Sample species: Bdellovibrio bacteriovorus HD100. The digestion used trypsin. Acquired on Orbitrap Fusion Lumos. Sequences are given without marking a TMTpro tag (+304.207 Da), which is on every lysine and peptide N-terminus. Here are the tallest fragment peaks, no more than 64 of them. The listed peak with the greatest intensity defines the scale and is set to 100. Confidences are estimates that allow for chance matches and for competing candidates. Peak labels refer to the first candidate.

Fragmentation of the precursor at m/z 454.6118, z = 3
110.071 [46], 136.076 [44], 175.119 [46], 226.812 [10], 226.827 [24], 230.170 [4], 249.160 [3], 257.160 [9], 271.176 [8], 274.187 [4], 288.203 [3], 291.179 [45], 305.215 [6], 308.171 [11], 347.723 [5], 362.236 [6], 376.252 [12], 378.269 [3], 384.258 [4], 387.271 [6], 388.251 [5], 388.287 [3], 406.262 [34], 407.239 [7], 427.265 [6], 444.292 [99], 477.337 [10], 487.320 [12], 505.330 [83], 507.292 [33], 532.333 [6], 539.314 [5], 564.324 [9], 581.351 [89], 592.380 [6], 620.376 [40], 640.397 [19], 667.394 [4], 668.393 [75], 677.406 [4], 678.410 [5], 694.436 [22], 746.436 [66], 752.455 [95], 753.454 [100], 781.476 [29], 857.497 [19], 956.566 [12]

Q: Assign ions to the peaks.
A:
110.071  immonium H
136.076  immonium Y
175.119  y(1)
257.160  y(2)-NH3
274.187  y(2)
291.179  y(5) 2+
305.215  intact tag
308.171  int IHG
347.723  y(6) 2+
378.269  a(1)
387.271  y(3)
406.262  b(1)
407.239  int HGLV
427.265  y(4)-NH3
444.292  y(4)
477.337  a(2)
487.320  b(2)-H2O
505.330  b(2)
564.324  y(5)-NH3
581.351  y(5)
640.397  a(3)
668.393  b(3)
677.406  y(6)-NH3
694.436  y(6)
781.476  b(4)
857.497  y(7)
956.566  y(8)

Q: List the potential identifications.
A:
1. TVYIHGLVR: high

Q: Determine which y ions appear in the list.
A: y1, y2, y3, y4, y5, y6, y7 and y8.

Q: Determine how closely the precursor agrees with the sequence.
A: Calculated m/z 454.6123 implies an error of -1.2 ppm.

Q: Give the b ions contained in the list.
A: b1, b2, b3 and b4.

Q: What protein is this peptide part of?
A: Valine--tRNA ligase (valS, Q6MQK8), residues 513 to 521.